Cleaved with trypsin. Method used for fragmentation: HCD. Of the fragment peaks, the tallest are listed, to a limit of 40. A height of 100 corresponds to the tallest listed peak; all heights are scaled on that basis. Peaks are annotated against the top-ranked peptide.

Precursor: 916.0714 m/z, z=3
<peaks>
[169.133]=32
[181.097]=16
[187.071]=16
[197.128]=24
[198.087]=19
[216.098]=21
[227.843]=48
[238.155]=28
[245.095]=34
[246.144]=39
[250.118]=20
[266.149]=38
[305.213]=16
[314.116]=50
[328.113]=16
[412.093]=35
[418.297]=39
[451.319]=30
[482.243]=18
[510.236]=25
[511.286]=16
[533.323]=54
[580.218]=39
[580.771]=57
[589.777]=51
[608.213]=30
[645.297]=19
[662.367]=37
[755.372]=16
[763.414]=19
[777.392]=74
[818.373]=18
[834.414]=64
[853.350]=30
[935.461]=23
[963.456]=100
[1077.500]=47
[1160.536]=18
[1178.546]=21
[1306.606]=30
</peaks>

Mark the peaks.
int PV-28 at 169.13; int GE at 187.07; int PV at 197.13; int NT-18 at 198.09; int NT at 216.10; int PM[Oxidation] at 245.10; y2 at 246.14; tag ion at 305.21; int PM[Oxidation]S[Phospho] at 412.09; b1 at 418.30; y5-98 at 511.29; b2 at 533.32; int PM[Oxidation]S[Phospho]PV at 608.21; b3 at 662.37; y7-98 at 755.37; b4 at 777.39; b5 at 834.41; y7 at 853.35; a6 at 935.46; b6 at 963.46; b7 at 1077.50; b8-18 at 1160.54; b8 at 1178.55; b9 at 1306.61

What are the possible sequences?
[TMTpro]-IDEDGENTQIEDTEPM[Oxidation]S[Phospho]PVLN
Match probability: 99%

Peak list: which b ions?
b1, b2, b3, b4, b5, b6, b7, b8 and b9.

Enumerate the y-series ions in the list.
y2 and y7.

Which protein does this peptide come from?
TP53-binding protein 1 (TP53BP1, Q12888), residues 536 to 556.